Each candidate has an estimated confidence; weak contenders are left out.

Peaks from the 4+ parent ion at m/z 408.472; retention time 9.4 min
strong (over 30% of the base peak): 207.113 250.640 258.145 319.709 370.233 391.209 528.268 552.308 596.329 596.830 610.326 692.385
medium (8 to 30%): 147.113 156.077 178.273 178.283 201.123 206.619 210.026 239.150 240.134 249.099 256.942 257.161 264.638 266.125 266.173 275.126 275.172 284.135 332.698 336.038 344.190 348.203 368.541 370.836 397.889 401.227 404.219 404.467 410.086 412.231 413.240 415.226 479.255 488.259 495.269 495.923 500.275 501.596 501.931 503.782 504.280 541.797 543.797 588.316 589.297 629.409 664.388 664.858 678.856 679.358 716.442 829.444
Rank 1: SFRHPSRLTHHQK, high
Calculated mass: 1629.8600 Da
Explained intensity: 45%
Organism: Homo sapiens
Neutral mass: 1629.859 Da
Order not fixed by the main ion series: S1-R3, S6-T9
Explained peaks:
m/z 147.113: y_1
m/z 206.619: y_3²⁺
m/z 207.113: a_2
m/z 257.161: y_2-H2O
m/z 258.145: y_2-NH3
m/z 264.638: b_4²⁺
m/z 275.172: y_2
m/z 368.541: y_9³⁺
m/z 391.209: b_3
m/z 404.219: parent-NH3⁴⁺
m/z 404.467: parent-NH3⁴⁺ iso1
m/z 412.231: y_3
m/z 495.269: y_8-NH3²⁺
m/z 500.275: a_4
m/z 503.782: y_8²⁺
m/z 504.280: y_8²⁺ iso1
m/z 528.268: b_4
m/z 541.797: b_9²⁺
m/z 543.797: y_9-NH3²⁺
m/z 552.308: y_9²⁺
m/z 610.326: b_10²⁺
m/z 678.856: b_11²⁺
m/z 679.358: b_11²⁺ iso1
m/z 692.385: int PSRLTH

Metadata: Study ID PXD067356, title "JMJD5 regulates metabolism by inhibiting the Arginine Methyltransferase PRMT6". Species listed for the study: Homo sapiens and Mus musculus. The sample: genotype: JMJD5 wild type. The protease here was trypsin. Instrument and fragmentation method: Orbitrap Fusion Lumos, HCD.